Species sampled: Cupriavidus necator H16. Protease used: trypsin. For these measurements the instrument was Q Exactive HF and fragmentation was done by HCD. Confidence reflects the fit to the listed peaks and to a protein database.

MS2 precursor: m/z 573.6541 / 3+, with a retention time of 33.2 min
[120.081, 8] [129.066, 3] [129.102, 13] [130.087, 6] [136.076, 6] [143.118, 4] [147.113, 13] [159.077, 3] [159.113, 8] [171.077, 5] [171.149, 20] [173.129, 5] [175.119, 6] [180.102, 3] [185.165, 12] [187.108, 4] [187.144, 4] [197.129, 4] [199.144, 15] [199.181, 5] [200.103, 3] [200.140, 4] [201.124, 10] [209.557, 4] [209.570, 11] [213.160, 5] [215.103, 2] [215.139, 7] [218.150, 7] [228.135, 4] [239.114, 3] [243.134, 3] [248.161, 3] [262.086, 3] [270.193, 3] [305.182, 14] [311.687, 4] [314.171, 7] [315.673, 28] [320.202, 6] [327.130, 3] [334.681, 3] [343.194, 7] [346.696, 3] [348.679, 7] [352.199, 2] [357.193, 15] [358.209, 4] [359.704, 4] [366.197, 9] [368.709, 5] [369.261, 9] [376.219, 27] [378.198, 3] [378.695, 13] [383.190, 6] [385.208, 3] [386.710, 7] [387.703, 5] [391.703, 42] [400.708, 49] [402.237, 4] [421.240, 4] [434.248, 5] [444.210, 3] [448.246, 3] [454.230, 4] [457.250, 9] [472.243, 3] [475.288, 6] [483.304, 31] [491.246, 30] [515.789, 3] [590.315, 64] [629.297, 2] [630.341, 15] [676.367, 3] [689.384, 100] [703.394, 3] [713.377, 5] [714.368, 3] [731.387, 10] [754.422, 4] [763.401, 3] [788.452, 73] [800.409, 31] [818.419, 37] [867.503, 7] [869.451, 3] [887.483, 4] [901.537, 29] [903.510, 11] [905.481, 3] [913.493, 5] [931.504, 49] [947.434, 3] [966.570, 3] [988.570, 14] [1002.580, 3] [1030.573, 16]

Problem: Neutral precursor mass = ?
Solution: 1717.940 Da = 3 × (m/z − 1.00728).

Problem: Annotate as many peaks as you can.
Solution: y1-H2O 129.102, y1-NH3 130.087, y1 147.113, AS internal 159.077, VV-CO internal 171.149, y4-NH3 2+ 180.102, IV-CO internal 185.165, VD-CO internal 187.108, VV internal 199.144, y2-H2O 200.140, y2-NH3 201.124, IV internal 213.160, VD internal 215.103, y2 218.150, NM[+15.9949] internal 262.086, b2 270.193, y3 305.182, VVD internal 314.171, b5 2+ 315.673, b6-H2O 2+ 357.193, y4-H2O 358.209, b6 2+ 366.197, b3 369.261, y4 376.219, VVDA internal 385.208, b7-H2O 2+ 400.708, b8-H2O 2+ 457.250, b4 483.304, y5 491.246, b9 2+ 515.789, y6 590.315, b5 630.341, y7 689.384, a6 703.394, b6-H2O 713.377, b6-NH3 714.368, b6 731.387, b7-CH4SO 754.422, y8 788.452, b7-H2O 800.409, b7 818.419, b8-CH4SO 867.503, y9 901.537, a8 903.510, b8-H2O 913.493, b8 931.504, b9-CH4SO 966.570, y10 988.570, a9 1002.580, b9 1030.573

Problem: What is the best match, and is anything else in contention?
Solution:
* RIVNM[+15.9949]TSLVVVDASAK	near certain

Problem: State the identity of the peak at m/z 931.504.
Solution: m/z 931.504 is identified as b8, representing the first 8 residues (RIVNMTSL), charge 1+.

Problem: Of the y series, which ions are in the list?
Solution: y1, y2, y3, y4, y5, y6, y7, y8, y9 and y10.

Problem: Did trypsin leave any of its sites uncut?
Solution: The count is 1, after R1.